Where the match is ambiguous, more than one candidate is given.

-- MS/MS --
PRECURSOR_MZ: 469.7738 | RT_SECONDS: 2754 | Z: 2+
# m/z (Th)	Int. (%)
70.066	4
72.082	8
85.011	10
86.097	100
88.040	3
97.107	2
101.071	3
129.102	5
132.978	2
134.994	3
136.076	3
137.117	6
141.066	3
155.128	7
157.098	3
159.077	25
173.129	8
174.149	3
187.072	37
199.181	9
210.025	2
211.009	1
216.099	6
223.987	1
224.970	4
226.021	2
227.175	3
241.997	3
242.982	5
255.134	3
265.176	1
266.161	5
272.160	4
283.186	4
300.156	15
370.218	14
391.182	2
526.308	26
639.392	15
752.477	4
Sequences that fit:
1. DALLGVSQK[Label:13C(6)15N(2)] [99%]
Modifications: a heavy SILAC label on K9 | Calculated mass: 937.5324 Da | Backbone bonds with an ion: 6 of 8 | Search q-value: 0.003 | Observed mass: 937.533 Da
Annotation: y1 155.128, y2 283.186, y3 370.218, y5 526.308, y6 639.392, y7 752.477, b2 187.072, b3 300.156, y1-H2O 137.117, y2-H2O 265.176, y2-NH3 266.161, a1 88.040, a2 159.077, a3 272.160, internal-GV-CO 129.102, internal-GV 157.098, internal-LL-CO 199.181, internal-SQ 216.099, internal-LL 227.175, imm V 72.082, imm L/I 86.097, imm Q 101.071

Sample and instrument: The sample was digested using trypsin. Spectra were acquired by HCD fragmentation; the instrument was Q Exactive Plus.